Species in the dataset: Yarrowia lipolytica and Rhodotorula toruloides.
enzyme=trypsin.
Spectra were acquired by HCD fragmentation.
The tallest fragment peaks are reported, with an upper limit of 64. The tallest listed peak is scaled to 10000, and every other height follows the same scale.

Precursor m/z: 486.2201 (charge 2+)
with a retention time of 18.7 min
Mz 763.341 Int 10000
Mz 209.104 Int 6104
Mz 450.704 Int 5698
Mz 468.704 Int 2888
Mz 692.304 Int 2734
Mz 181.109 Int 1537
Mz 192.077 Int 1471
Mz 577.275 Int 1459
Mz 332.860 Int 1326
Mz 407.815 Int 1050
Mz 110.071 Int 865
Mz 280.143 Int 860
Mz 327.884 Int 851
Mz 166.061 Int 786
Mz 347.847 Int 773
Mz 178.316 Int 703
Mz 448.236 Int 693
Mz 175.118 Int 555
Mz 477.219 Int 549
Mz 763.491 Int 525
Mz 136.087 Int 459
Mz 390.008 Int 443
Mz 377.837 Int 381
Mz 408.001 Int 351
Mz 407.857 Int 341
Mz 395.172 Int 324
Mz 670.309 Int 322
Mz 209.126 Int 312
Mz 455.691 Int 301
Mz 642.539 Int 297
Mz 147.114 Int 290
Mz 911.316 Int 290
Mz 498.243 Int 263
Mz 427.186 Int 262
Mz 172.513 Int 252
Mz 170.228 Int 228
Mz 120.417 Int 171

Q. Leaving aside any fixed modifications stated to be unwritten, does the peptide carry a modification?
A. No, none.

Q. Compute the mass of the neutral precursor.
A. The m/z less the proton mass (1.00728), all multiplied by 2, is 970.426 Da.

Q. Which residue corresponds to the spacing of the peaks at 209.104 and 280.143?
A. Between the peaks lies a gap of 71.039, matching alanine (A), for which the residue mass is 71.037.

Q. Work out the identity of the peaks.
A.
| m/z | ion |
|---|---|
| 110.071 | immonium H |
| 175.118 | y1 |
| 181.109 | a2 |
| 209.104 | b2 |
| 280.143 | b3 |
| 395.172 | b4 |
| 448.236 | y3 |
| 450.704 | y7++ |
| 477.219 | precursor-H2O++ |
| 577.275 | y4 |
| 692.304 | y5 |
| 763.341 | y6 |

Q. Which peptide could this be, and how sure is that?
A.
#1 AHADEWSR | confident

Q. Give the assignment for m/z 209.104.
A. The peak at m/z 209.104 belongs to b2, i.e. the first 2 residues (AH), charge 1+.

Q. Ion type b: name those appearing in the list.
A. b2, b3 and b4.

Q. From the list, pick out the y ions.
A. y1, y3, y4, y5, y6 and y7.

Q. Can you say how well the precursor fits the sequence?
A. Error in ppm: 0.0 (calculated m/z 486.2201).